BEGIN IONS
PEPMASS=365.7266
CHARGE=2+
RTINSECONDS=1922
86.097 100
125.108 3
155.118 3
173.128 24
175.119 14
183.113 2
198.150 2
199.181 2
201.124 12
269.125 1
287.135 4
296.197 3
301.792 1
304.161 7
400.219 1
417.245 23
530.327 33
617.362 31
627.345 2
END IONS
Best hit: ISIAQAK
Estimated probability: 70%
Other possibilities: LSIAQAK (20%)
I/L variants: identical fragment masses.
Measured neutral mass: 729.439 Da
Fragment assignments (best match): y4 417.245; y5 530.327; y6 617.362; b2 201.124; y4-17 400.219; b2-18 183.113; b3-18 296.197; a2 173.128; imm(L/I) 86.097

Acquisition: Source species: Sordaria macrospora. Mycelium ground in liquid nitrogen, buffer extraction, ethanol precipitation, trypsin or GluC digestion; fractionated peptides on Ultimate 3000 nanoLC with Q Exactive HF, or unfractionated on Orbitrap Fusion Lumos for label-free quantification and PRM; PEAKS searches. Sample conditions: strain: R19027 (wild type); genotype: wild type; genome: PRJNA391581; material: mycelium; time: 7 days; medium: BMM liquid medium; method: trypsin digestion, pH 8. The proteins were cleaved with trypsin.